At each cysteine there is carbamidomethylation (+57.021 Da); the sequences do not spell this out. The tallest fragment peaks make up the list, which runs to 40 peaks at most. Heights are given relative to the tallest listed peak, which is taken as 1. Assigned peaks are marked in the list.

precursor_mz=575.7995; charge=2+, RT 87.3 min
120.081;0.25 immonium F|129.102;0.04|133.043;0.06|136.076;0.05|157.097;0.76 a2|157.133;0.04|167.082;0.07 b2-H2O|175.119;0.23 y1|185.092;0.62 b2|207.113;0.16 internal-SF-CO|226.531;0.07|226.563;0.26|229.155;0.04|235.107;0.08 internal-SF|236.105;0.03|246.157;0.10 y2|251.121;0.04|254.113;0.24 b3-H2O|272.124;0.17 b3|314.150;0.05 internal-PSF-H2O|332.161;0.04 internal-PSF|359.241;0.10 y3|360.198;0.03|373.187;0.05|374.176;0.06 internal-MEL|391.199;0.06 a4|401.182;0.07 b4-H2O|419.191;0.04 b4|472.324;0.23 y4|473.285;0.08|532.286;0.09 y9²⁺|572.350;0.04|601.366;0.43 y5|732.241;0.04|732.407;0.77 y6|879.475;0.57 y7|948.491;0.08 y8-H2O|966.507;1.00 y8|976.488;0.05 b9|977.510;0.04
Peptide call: SPSFMELLAR
Certainty: 0.99
PTMs: none | Formula: C51H83N13O15S | Mass error: -0.7 ppm | Backbone bonds with an ion: 9 of 9 | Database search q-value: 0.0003 | Neutral mass: 1149.584 Da

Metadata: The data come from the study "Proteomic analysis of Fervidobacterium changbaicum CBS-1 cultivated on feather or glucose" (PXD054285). Organism of origin: Fervidobacterium changbaicum. Recorded for this sample: strain: CBS-1; genome: CP026721. The enzyme used for digestion was trypsin. For these measurements the instrument was Orbitrap Exploris 480.